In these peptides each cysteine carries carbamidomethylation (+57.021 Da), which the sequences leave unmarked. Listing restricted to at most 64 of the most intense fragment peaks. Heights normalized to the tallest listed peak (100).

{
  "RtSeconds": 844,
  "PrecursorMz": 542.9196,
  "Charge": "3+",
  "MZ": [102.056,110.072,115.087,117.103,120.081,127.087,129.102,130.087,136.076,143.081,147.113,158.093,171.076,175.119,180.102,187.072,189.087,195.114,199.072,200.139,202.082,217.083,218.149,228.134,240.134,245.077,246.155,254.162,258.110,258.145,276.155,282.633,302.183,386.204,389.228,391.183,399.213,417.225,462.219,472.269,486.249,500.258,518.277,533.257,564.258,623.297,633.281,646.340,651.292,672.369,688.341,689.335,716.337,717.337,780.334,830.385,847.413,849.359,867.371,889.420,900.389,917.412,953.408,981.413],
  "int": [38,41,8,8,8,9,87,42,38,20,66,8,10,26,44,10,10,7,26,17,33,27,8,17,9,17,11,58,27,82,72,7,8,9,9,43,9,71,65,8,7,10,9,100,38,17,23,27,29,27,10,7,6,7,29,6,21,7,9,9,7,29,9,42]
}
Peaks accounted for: 147.113 [y1] | 276.155 [y2] | 391.183 [y3] | 462.219 [y4] | 533.257 [y5] | 646.340 [y6] | 847.413 [y8] | 254.162 [b2] | 417.225 [b3] | 564.258 [b4] | 282.633 [b4++] | 651.292 [b5] | 780.334 [b6] | 867.371 [b7] | 981.413 [b8] | 129.102 [y1-H2O] | 130.087 [y1-NH3] | 258.145 [y2-H2O] | 830.385 [y8-NH3] | 399.213 [b3-H2O] | 500.258 [b4-CH4SO] | 633.281 [b5-H2O] | 716.337 [b6-CH4SO] | 849.359 [b7-H2O] | 917.412 [b8-CH4SO] | 389.228 [a3] | 623.297 [a5] | 953.408 [a8] | 115.087 [internal AA-CO] | 143.081 [internal AA] | 187.072 [internal AD] | 189.087 [internal SE-CO] | 199.072 [internal SE-H2O] | 200.139 [internal NI-CO] | 202.082 [internal SN] | 217.083 [internal SE] | 228.134 [internal NI] | 245.077 [internal DE] | 258.110 [internal AAD] | 386.204 [internal SNIA] | 102.056 [E immonium] | 136.076 [Y immonium]
Interpretation: RPYM(+15.99)SESNIAADEK (firm)
PTMs: oxidation on M4; Error: +0.9 ppm; Intensity explained: 82%; Bonds covered: 12 of 13; Species: Phaeodactylum tricornutum; Measured neutral mass: 1625.737 Da

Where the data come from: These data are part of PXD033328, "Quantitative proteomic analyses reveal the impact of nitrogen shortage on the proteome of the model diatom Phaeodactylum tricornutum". The sample was sourced from Phaeodactylum tricornutum. The sample: strain: Pt1 CCMP2561; material: cells; time: 7 days. The protein sample was treated with trypsin for digestion. Acquisition details: instrument Q Exactive HF, fragmentation HCD.